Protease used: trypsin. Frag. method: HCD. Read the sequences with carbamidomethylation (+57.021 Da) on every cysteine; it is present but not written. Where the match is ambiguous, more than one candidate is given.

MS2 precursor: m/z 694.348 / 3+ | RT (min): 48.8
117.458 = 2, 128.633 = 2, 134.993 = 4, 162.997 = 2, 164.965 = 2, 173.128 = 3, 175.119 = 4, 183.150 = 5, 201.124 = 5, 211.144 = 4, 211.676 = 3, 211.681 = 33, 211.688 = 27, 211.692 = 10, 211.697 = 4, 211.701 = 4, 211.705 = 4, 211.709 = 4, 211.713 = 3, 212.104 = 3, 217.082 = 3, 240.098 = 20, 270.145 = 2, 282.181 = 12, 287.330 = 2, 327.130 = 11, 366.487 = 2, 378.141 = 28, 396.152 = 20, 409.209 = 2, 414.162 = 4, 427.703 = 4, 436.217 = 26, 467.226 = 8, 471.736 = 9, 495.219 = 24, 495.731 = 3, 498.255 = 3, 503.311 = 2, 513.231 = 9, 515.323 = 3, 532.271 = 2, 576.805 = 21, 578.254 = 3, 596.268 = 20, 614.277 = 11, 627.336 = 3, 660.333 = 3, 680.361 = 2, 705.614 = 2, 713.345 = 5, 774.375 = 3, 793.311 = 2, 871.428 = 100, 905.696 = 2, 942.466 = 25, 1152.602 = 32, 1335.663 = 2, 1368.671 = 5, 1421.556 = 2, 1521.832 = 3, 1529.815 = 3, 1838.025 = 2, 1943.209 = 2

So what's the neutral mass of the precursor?
2080.022 Da = 3 × (m/z − 1.00728).

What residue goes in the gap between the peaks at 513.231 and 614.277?
They sit 101.046 apart, and that matches threonine (T) (residue mass 101.048).

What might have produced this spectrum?
1) (pyro)-QQSSVTVSEPLAPNQEEVR	0.99

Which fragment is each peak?
173.128	int(VT-CO)
175.119	y1
183.150	int(PL-CO)
201.124	int(VT)
211.144	int(PL)
212.104	a2
217.082	int(SE)
240.098	b2
282.181	int(PLA)
327.130	b3
396.152	b4-H2O
414.162	b4
427.703	y7-NH3^2
436.217	y7^2
471.736	y8^2
495.219	b5-H2O
513.231	b5
532.271	y4
576.805	y10^2
596.268	b6-H2O
614.277	b6
660.333	y5
713.345	b7
774.375	y6
871.428	y7
942.466	y8
1152.602	y10
1368.671	y12

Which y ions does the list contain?
y1, y4, y5, y6, y7, y8, y10 and y12.